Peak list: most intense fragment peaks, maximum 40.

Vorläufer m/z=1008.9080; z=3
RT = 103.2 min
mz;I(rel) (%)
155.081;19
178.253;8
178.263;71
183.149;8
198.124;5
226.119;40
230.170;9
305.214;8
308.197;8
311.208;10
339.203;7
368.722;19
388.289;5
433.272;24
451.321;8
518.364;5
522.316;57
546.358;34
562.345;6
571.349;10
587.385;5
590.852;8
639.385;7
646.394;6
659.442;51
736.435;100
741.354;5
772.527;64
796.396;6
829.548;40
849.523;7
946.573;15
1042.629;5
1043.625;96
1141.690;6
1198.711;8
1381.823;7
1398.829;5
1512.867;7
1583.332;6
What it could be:
#1 [TMTpro]-QILLGPNTGLSGGMPGALPPLPGK[TMTpro]M, 90%
Chemical formula: C124[13C]14H232N30[15N]4O36S2
Precursor error: -4.6 ppm
Share of listed intensity explained: 78%
Backbone bonds with an ion: 15 of 24
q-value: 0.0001
Source protein: Mitochondrial import receptor subunit TOM22 homolog (Tomm22, Q9CPQ3)
Location: 118-142
Protein's organism: Mus musculus
Peak assignments: {"y3": 639.39, "y4": 736.44, "y4^2": 368.72, "y5": 849.52, "y6": 946.57, "y7": 1043.63, "y7^2": 522.32, "y11": 1381.82, "b1": 433.27, "b2": 546.36, "b3": 659.44, "b4": 772.53, "b5": 829.55, "b8": 1141.69, "b9": 1198.71, "b11": 1398.83, "b13": 1512.87, "a2": 518.36, "internal GP": 155.08, "internal PGA": 226.12, "internal LPP": 308.20, "internal PGAL": 339.20, "internal PGK[TMTpro]": 587.39, "intact tag": 305.21}

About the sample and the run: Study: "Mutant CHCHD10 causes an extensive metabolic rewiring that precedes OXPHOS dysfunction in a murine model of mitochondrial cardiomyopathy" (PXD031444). Organism(s): Mus musculus. Conditions of this sample: material: heart. Digestion of the proteins employed trypsin. Instrument used: Orbitrap Fusion Lumos. Fragmentation used: HCD.